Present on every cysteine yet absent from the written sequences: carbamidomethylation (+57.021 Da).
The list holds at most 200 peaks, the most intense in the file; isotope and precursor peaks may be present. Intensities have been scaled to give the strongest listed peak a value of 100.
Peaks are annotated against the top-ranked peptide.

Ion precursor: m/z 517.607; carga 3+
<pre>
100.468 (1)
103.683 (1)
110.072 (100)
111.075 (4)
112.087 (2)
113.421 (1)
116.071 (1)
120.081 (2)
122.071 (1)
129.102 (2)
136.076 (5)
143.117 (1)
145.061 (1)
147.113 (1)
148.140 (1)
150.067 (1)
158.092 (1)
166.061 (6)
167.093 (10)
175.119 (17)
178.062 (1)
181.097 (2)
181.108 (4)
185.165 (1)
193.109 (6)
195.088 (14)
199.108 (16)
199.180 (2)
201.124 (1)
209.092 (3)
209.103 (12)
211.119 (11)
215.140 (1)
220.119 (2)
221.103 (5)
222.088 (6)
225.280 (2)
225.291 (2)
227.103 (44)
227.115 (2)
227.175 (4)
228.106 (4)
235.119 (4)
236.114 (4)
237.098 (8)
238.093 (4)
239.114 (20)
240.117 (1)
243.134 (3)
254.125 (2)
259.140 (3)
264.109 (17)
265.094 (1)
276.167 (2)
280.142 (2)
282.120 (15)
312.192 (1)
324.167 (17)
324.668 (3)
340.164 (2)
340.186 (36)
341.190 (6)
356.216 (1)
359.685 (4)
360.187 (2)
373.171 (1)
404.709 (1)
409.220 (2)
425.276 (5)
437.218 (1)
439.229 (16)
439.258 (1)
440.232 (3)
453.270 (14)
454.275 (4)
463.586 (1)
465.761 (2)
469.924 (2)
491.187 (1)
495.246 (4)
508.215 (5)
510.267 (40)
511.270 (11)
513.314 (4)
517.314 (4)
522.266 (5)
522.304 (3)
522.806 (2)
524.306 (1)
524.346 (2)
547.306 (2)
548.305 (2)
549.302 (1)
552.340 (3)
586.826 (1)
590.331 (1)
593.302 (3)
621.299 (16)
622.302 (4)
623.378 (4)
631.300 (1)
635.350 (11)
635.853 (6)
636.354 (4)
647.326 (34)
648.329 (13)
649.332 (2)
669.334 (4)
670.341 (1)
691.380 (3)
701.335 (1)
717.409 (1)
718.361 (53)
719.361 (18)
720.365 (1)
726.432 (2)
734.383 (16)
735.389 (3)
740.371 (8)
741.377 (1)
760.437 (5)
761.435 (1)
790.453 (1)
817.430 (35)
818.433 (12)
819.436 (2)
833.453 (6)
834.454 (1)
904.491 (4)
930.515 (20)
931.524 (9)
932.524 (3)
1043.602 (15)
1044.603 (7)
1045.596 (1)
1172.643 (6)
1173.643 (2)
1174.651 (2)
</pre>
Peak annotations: 175.119 = y1 +R, 276.167 = y2 +T, 439.229 = y3 +Y, 220.119 = y3²⁺, 510.267 = y4 +A, 647.326 = y5 +H, 324.167 = y5²⁺, 718.361 = y6 +A, 359.685 = y6²⁺, 817.430 = y7 +V, 409.220 = y7²⁺, 930.515 = y8 +L, 465.761 = y8²⁺, 1043.602 = y9 +L, 522.304 = y9²⁺, 1172.643 = y10 +E, 586.826 = y10²⁺, 635.350 = y11²⁺ +P, 145.061 = b1 +(+43.01)-T, 282.120 = b2 +H, 508.215 = b4 +PE, 621.299 = b5 +L, 734.383 = b6 +L, 833.453 = b7 +V, 904.491 = b8 +A, 158.092 = y1-NH3, 259.140 = y2-NH3, 701.335 = y6-NH3, 264.109 = b2-H2O, 254.125 = a2, 593.302 = a5, 181.108 = internal AH-CO, 199.108 = internal PE-CO, 199.180 = internal LL-CO, 209.092 = internal PE-H2O, 209.103 = internal AH, 215.140 = internal EL-CO, 227.103 = internal PE, 227.175 = internal LL, 235.119 = internal HP, 243.134 = internal EL, 280.142 = internal AHA, 340.186 = internal PEL, 356.216 = internal ELL, 453.270 = internal PELL, 552.340 = internal PELLV, 623.378 = internal PELLVA, 110.072 = imm. H, 112.087 = imm. R-NH3, 136.076 = imm. Y, 111.075 = imm. H 13C, 228.106 = internal PE 13C, 324.668 = y5²⁺ 13C, 341.190 = internal PEL 13C, 360.187 = y6²⁺ 13C, 440.232 = y3 13C, 454.275 = internal PELL 13C, 511.270 = y4 13C, 522.806 = y9²⁺ 13C, 622.302 = b5 13C, 635.853 = y11²⁺ 13C, 636.354 = y11²⁺ 13C2, 648.329 = y5 13C, 649.332 = y5 13C2, 719.361 = y6 13C, 720.365 = y6 13C2, 735.389 = b6 13C, 818.433 = y7 13C, 819.436 = y7 13C2, 834.454 = b7 13C, 931.524 = y8 13C, 932.524 = y8 13C2, 1044.603 = y9 13C, 1173.643 = y10 13C, 1174.651 = y10 13C2
Match: (+43.01)-THPELLVAHAYTR, probability 85%; or other, probability 15%
Mods: carbamylation on the N-terminus | Elemental formula: C69H107N21O20 | Order not fixed by the main ion series: none

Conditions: The biological material was derived from Mus musculus. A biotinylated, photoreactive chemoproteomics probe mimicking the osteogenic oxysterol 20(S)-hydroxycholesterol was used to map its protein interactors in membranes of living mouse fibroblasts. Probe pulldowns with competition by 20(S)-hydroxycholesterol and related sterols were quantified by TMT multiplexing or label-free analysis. The sample: strain: NIH3T3; material: cell lysate; extract: biotinylated 20(S)-hydroxycholesterol probe pulldown. Protease for the digest: trypsin. Dissociation method: HCD.